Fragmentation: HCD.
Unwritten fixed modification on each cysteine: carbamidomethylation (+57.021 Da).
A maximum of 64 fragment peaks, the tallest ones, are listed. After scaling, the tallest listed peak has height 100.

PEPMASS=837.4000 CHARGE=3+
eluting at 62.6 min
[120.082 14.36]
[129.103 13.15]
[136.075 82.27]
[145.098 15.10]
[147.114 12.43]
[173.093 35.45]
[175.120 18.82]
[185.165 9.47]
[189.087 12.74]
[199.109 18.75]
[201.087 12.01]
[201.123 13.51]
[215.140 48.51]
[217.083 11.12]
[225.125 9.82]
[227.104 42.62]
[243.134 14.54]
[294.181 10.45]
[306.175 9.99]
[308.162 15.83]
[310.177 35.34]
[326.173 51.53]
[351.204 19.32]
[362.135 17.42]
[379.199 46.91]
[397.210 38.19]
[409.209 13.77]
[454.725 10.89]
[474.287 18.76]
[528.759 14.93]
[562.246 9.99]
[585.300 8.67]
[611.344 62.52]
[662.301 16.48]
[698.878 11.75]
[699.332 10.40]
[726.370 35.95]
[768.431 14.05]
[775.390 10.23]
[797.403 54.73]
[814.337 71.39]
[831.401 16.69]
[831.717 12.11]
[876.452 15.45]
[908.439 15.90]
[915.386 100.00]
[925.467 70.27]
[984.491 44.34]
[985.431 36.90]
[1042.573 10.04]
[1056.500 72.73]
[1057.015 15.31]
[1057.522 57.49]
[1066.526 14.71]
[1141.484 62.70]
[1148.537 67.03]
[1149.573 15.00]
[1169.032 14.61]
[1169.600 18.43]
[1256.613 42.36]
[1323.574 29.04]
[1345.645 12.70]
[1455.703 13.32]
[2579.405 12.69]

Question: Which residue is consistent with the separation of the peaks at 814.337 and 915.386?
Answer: Gap: 101.049 | Match: threonine (T) | Residue mass: 101.048

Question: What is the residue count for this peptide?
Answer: 20 residues long.

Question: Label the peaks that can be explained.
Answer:
175.120  y1 +R
474.287  y3 +WL
611.344  y4 +H
306.175  y4^2
726.370  y5 +D
797.403  y6 +A
925.467  y7 +Q
1056.500  y8 +M
528.759  y8^2
1169.600  y9 +L
585.300  y9^2
1256.613  y10 +S
814.337  b6
915.386  b7 +T
1141.484  b9 +PE
908.439  y7-17
454.725  y7-17^2
1169.032  y19-17^2
562.246  b9-18^2
1323.574  b11-18
662.301  b11-18^2
831.401  prec-18^3
831.717  prec-17^3
189.087  int(DT-28)
199.109  int(TP)
201.123  int(LS)
215.140  int(EL-28)
217.083  int(DT)
225.125  int(EL-18)
227.104  int(PE)
243.134  int(EL)
136.075  immonium Y

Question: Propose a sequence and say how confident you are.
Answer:
- RDTYYDTPELSLMQADHWLR (near certain)

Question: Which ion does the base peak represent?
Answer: m/z 915.386 is due to b7, that is, the first 7 residues (RDTYYDT), charge 1+.

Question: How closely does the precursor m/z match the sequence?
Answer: The expected m/z is 837.3971, making the error +3.4 ppm.